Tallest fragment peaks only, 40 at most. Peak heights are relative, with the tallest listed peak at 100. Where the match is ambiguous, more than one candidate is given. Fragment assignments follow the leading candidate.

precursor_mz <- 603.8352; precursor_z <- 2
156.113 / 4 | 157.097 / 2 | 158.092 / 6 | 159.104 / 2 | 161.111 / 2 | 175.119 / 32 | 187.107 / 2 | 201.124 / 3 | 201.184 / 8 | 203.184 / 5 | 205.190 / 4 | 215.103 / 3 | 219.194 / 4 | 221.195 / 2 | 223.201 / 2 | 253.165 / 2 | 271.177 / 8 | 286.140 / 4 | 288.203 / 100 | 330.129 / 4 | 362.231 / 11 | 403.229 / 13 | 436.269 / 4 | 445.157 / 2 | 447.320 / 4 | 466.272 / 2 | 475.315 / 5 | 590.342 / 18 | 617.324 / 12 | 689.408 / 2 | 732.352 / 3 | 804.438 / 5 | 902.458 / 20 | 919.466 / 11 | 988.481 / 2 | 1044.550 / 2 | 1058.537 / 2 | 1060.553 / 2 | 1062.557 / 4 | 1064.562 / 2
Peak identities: 175.12 y1, 288.20 y2, 403.23 y3, 617.32 y5, 732.35 y6, 362.23 b1, 475.32 b2, 590.34 b3, 689.41 b4, 804.44 b5, 919.47 b6, 158.09 y1-NH3, 271.18 y2-NH3, 447.32 a2, 187.11 int(DV-CO), 215.10 int(DV), 330.13 int(DVD), 445.16 int(DVDD)
Best hit: [iTRAQ8plex]-GLDVDDIR (99%)
Mods: an iTRAQ 8-plex tag on the N-terminus | Molecular formula: C44[13C]7H87N14[15N]O18 | Calculated mass: 1205.6559 Da | Precursor error: -0.0 ppm | Matched intensity: 74% | Backbone bonds with an ion: 7 of 7 | Species: Phaeodactylum tricornutum | Stretches of unproven order: none

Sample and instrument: Organism(s): Phaeodactylum tricornutum. Sample details: material: cells. Proteins were cut into peptides with trypsin. Note that the instrument was LTQ Orbitrap Velos.